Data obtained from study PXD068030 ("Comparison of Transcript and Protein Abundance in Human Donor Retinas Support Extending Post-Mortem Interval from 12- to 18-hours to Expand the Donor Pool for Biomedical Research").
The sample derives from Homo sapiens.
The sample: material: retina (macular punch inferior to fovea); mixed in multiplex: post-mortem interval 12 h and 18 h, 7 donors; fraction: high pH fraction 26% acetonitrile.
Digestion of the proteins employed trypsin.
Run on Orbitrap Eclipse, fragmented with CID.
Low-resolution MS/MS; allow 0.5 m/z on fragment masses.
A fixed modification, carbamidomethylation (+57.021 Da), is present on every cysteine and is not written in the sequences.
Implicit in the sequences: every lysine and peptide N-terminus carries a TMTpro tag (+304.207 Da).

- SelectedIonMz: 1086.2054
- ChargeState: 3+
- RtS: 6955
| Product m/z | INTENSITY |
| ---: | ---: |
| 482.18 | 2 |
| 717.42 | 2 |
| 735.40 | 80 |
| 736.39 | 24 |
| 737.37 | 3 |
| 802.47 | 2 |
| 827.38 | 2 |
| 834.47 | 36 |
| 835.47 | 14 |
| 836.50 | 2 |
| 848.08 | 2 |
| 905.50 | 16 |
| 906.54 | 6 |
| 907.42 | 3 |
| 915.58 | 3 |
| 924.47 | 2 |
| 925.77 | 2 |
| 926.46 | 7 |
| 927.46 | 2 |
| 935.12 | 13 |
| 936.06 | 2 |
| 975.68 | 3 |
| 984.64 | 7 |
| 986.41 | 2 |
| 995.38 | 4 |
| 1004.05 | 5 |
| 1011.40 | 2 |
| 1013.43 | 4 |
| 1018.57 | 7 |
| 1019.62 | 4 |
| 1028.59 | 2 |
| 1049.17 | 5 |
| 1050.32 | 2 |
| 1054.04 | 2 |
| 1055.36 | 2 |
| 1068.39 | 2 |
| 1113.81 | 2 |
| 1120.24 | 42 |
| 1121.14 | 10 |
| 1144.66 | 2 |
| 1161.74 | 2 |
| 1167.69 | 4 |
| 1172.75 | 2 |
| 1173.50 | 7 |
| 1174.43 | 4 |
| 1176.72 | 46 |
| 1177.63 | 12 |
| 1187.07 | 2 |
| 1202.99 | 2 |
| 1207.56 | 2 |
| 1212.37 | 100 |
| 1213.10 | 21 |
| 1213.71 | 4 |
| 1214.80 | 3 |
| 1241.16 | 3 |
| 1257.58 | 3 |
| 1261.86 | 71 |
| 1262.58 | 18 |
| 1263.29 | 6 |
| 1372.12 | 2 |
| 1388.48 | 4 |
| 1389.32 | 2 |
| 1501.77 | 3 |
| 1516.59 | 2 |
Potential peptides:
1) DDYEVSCPELDQLVEAALAVPGVYGSR	90%
Modified residues: only the fixed ones; Elemental formula: C136[13C]7H223N33[15N]2O49S; Calculated monoisotopic mass: 3255.5930 Da; Precursor mass error: +0.4 ppm; Matched intensity: 78%; Backbone bonds with an ion: 13 of 26; Source protein: Galactokinase (GALK1, P51570); Protein positions: 316-342; Protein's organism: Homo sapiens; Residues whose order the peaks leave open: D1-E4, P8-Q12, P21-V23, Y24-R27
Assigned peaks:
| m/z | ion |
|---|---|
| 482.18 | y4+ |
| 735.40 | y7+ |
| 736.39 | y7+ isotope |
| 827.38 | b4+ |
| 834.47 | y8+ |
| 835.47 | y8+ isotope |
| 905.50 | y9+ |
| 906.54 | y9+ isotope |
| 926.46 | b5+ |
| 927.46 | b5+ isotope |
| 935.12 | b13++ |
| 984.64 | b14++ |
| 995.38 | b6-H2O+ |
| 1013.43 | b6+ |
| 1018.57 | y10+ |
| 1019.62 | y10+ isotope |
| 1049.17 | b15++ |
| 1120.24 | b17++ |
| 1167.69 | b18-H2O++ |
| 1173.50 | b7+ |
| 1174.43 | b7+ isotope |
| 1176.72 | b18++ |
| 1212.37 | b19++ |
| 1261.86 | b20++ |
| 1501.77 | y15+ |